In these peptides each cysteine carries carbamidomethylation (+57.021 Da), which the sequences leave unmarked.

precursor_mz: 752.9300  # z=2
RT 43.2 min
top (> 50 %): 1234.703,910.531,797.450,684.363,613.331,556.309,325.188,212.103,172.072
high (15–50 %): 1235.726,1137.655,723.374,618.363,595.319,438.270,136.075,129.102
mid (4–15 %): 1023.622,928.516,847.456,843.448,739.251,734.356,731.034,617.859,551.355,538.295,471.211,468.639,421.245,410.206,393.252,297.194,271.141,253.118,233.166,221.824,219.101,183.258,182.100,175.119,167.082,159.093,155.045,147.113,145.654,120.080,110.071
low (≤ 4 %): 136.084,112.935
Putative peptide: GNVPNIIIAGPPGTGK
Posterior probability: 0.99
Could also be: nothing close
Elemental formula: C67H113N19O20
Theoretical neutral mass: 1503.8409 Da
Mass error: +3.0 ppm
Peak assignments: 147.113: y1 | 556.309: y6 | 613.331: y7 | 684.363: y8 | 797.450: y9 | 910.531: y10 | 1023.622: y11 | 1137.655: y12 | 1234.703: y13 | 617.859: y13(2+) | 172.072: b2 | 271.141: b3 | 595.319: b6 | 129.102: y1-H2O | 538.295: y6-H2O | 155.045: b2-NH3 | 212.103: int PN | 325.188: int PNI | 410.206: int PPGTG | 438.270: int PNII | 551.355: int PNIII | 618.363: y13(2+) isotope

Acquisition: organism=Homo sapiens. Precursor fragmentation: HCD.